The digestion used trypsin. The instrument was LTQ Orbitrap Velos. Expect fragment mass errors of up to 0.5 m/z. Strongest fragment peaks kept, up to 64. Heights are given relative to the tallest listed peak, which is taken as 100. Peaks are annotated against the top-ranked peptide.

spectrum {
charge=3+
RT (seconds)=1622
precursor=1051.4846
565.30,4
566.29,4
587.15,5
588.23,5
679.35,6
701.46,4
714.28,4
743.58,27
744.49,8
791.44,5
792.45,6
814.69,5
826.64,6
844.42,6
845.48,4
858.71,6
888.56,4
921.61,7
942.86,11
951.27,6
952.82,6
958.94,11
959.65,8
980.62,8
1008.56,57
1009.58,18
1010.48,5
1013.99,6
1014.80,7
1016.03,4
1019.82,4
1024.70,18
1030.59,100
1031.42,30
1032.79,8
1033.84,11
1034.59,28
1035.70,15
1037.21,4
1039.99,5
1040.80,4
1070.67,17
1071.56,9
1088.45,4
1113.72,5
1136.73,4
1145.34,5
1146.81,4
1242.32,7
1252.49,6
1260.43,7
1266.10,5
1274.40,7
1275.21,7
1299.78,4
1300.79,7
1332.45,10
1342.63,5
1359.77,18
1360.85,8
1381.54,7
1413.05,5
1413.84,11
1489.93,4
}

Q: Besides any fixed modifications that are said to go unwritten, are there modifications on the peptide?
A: Yes, this peptide carries oxidation on M14 and carbamidomethylation on C20.

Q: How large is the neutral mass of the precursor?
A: 3151.432 Da, from (m/z − 1.00728) × 3.

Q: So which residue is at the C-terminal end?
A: R, arginine.

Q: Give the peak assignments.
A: 701.46 = y6, 1088.45 = y18++, 1252.49 = b10, 1275.21 = b21++, 1332.45 = b22++, 942.86 = y23+++ or y16-NH3++

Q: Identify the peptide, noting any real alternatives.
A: ITIYDQENFQGKRM(ox)EFTSSC(cam)PNVSER (99%)